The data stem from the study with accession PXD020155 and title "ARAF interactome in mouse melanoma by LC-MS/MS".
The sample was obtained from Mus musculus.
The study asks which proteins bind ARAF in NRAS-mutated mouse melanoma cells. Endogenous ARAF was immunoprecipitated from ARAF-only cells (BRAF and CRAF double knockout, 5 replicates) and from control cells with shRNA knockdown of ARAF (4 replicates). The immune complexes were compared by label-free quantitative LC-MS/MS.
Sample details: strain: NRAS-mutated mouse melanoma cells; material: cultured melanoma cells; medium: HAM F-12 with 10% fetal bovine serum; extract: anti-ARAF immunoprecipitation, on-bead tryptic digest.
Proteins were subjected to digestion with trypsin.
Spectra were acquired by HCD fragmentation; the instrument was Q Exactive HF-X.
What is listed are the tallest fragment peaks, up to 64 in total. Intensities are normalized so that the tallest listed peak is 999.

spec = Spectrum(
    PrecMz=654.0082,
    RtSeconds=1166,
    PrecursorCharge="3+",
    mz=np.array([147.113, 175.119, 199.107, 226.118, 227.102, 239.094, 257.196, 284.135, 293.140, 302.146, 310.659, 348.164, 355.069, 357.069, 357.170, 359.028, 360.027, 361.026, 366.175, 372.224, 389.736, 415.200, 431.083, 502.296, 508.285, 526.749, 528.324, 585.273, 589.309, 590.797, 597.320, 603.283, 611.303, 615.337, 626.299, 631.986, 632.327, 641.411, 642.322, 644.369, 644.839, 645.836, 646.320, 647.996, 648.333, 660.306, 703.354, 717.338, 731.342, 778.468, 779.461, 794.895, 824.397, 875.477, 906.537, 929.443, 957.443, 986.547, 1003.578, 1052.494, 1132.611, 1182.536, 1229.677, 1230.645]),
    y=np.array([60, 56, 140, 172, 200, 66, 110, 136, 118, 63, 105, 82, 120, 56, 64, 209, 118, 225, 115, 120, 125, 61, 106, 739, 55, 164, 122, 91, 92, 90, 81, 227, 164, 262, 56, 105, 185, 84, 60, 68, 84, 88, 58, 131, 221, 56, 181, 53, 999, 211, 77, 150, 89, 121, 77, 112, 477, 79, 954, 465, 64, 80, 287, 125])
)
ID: SRGGGSTQPEPQHLRPQK - 99%
Elemental formula: C81H134N30O27; Calculated mass: 1959.0035 Da; Bond coverage: 11 of 17; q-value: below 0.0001; From protein: Kinesin-like protein KIF1C (Kif1c, O35071); Position in protein: 1038-1055; Species: Mus musculus; Residues the ladder does not order: S1-G5, S6-T7, P16-Q17
Ions assigned:
147.11,y1
372.22,y3
528.32,y4
641.41,y5
778.47,y6
389.74,y6++
906.54,y7
1003.58,y8
502.30,y8++
1132.61,y9
1229.68,y10
615.34,y10++
415.20,b5
603.28,b7
302.15,b7++
731.34,b8
366.18,b8++
957.44,b10
1182.54,b12
660.31,b13++
794.90,b15++
986.55,y8-NH3
284.14,b3-NH3
585.27,b7-H2O
293.14,b7-H2O++
357.17,b8-H2O++
929.44,a10
648.00,parent-H2O+++
648.33,parent-NH3+++
199.11,internal-PE-CO
226.12,internal-QP
227.10,internal-PE